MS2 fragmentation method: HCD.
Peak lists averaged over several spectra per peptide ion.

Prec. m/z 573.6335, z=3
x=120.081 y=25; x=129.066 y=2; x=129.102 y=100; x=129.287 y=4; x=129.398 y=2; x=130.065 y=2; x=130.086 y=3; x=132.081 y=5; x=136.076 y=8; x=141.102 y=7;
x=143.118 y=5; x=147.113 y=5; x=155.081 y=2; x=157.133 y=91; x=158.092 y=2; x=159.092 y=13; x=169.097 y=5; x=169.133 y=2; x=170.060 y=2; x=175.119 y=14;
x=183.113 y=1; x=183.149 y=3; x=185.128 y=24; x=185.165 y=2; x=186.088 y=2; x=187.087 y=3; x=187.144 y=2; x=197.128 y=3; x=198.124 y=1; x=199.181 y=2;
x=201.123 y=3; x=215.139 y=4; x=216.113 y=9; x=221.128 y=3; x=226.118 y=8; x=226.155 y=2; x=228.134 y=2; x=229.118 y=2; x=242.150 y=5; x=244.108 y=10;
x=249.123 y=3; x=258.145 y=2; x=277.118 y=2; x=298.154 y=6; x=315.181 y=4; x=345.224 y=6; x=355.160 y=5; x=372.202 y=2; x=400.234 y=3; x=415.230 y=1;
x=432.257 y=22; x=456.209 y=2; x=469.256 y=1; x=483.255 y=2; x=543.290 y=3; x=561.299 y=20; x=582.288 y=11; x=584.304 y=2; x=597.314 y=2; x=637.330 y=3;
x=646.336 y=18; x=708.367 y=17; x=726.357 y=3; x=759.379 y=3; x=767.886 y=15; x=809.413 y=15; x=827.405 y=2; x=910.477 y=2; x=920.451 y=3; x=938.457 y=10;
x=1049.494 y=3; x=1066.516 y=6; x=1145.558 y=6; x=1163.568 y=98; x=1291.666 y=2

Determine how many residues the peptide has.
Length: 15 residues.

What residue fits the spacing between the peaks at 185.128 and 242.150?
A difference of 57.022 is observed; it matches glycine (G), residue mass 57.021.

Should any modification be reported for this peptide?
Nope.

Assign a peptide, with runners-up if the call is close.
ALGWKPQETFESGIR (near certain)

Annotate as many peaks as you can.
imm(F)	120.081
a2	157.133
y1-NH3	158.092
imm(W)	159.092
y1	175.119
b2	185.128
int. PQ-CO	198.124
int. GW-CO	216.113
int. TF-CO	221.128
int. PQ	226.118
int. KP	226.155
b3	242.150
int. GW	244.108
int. TF	249.123
int. SGI	258.145
int. FE	277.118
int. WK	315.181
y3	345.224
int. PQE	355.160
int. GWK	372.202
y4-NH3	415.230
y4	432.257
int. PQET	456.209
int. GWKP	469.256
int. KPQE	483.255
y5-H2O	543.290
y5	561.299
y10++	582.288
y11-H2O++	637.330
y11++	646.336
y6	708.367
y13-NH3++	759.379
y13++	767.886
y7	809.413
b8	910.477
y8-H2O	920.451
y8	938.457
y9-NH3	1049.494
y9	1066.516
y10-H2O	1145.558
y10	1163.568
y11	1291.666

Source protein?
dTDP-glucose 4,6-dehydratase 1 (rfbB, P37759), residues 314 to 328.